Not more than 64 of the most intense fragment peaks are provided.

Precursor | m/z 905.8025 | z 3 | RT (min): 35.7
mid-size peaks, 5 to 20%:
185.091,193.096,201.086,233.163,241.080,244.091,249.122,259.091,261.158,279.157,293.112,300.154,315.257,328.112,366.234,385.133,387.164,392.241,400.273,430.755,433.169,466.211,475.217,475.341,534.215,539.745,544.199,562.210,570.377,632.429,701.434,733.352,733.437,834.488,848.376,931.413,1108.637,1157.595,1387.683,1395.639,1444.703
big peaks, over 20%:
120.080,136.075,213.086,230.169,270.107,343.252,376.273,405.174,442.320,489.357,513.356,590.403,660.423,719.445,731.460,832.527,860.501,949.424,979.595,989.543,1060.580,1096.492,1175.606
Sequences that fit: {"[TMT6plex]-IVAFAEEADPDGYEFLETLK[TMT6plex]": "almost certain"}
Modifications: a TMT 6/10/11-plex tag on the N-terminus and a TMT 6/10/11-plex tag on K20; Elemental formula: C120[13C]8H193N23[15N]2O39; Calculated monoisotopic mass: 2714.4097 Da; Precursor mass error: -8.8 ppm; Specificity: one end was not made by the enzyme; Stretches of unproven order: P10-D11
Fragment matches:
m/z 1175.606: b(9)
m/z 376.273: y(1)
m/z 660.423: b(4)
m/z 120.080: imm. F
m/z 719.445: y(4)
m/z 731.460: b(5)
m/z 513.356: b(3)
m/z 860.501: b(6)
m/z 590.403: y(3)
m/z 230.169: intact tag
m/z 270.107: internal PDG
m/z 489.357: y(2)
m/z 832.527: y(5)
m/z 136.075: imm. Y
m/z 213.086: internal DP
m/z 989.543: b(7)
m/z 442.320: b(2)
m/z 343.252: b(1)
m/z 979.595: y(6)
m/z 1060.580: b(8)
m/z 562.210: internal PDGYE
m/z 1108.637: y(7)
m/z 701.434: y(4)-H2O
m/z 315.257: a(1)
m/z 1157.595: b(9)-H2O
m/z 433.169: internal PDGY
m/z 185.091: internal DP-CO
m/z 233.163: internal FL-CO
m/z 201.086: internal AE
m/z 632.429: a(4)
m/z 259.091: internal EE
m/z 385.133: internal DPDG
m/z 1444.703: b(12)
m/z 328.112: internal DPD
m/z 293.112: internal YE
m/z 261.158: internal FL
m/z 241.080: internal EE-H2O
m/z 1387.683: b(11)

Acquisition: Enzyme used for proteolysis: trypsin. The fragments were produced by HCD.